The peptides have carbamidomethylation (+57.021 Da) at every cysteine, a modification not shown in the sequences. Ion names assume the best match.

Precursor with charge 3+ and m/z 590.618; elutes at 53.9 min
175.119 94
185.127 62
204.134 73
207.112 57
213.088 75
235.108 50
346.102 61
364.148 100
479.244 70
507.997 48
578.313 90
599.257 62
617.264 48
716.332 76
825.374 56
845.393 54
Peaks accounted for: 204.134 = y2, 479.244 = y5, 578.313 = y6, 617.264 = b6, 716.332 = b7, 599.257 = b6-H2O, 207.112 = int. SF-CO, 235.108 = int. SF
Proposed peptide: HTGSSFVEM(ox)SIVSSTGK 90%
Elemental formula: C74H120N20O28S
Share of listed intensity explained: 49%
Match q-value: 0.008
Neutral mass: 1768.832 Da
Stretches of unproven order: H1-F6, E8-I11, S13-T15, G16-K17

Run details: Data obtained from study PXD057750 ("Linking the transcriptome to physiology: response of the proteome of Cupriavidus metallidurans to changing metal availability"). The sample was obtained from Cupriavidus metallidurans CH34. Sample conditions: medium: Tris-buffered mineral salt medium with sodium gluconate. Digested with trypsin. Setup: Orbitrap Exploris 480, HCD.